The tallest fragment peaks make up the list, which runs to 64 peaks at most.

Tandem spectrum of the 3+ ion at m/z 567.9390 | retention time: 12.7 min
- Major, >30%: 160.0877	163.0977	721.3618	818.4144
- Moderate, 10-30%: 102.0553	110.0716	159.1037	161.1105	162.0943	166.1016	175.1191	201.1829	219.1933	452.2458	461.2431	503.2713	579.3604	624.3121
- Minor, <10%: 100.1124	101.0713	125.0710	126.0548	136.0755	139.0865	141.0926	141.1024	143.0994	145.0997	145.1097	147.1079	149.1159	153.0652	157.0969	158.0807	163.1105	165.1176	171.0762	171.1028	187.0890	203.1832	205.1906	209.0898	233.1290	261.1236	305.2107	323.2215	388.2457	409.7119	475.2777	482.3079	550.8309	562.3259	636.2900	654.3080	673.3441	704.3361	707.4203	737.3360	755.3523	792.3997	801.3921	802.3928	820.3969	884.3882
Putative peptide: [+304.2054]-M[+15.9949]DSTEPPYSQAR [secure]
Modified residues: an iTRAQ 8-plex tag on the N-terminus and oxidation on M1
Calculated mass: 1700.7983 Da
Explained intensity: 30%
Bond coverage: 8 of 11
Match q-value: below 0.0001
Residues whose order the peaks leave open: D2-S3, S9-A11
Peaks accounted for: 101.0713: immonium Q, 102.0553: immonium E, 136.0755: immonium Y, 175.1191: y1, 305.2107: whole tag, 409.7119: y7^2, 452.2458: b1, 461.2431: y4, 624.3121: y5, 636.2900: b3-H2O, 654.3080: b3, 704.3361: y6-NH3, 721.3618: y6, 737.3360: b4-H2O, 755.3523: b4, 801.3921: y7-NH3, 818.4144: y7, 820.3969: b5-CH4SO, 884.3882: b5

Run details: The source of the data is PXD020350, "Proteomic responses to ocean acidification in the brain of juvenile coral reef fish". Sampled organism(s): Acanthochromis polyacanthus. The sample: material: whole brain; time: juvenile, 5 weeks old; extract: protein, tryptic peptides, SCX fractionated; mixed channels: control and elevated CO2 (short-term, long-term, inter-generational) for sensitive and tolerant parental phenotypes. The protease used was trypsin. Instrument = Q Exactive HF.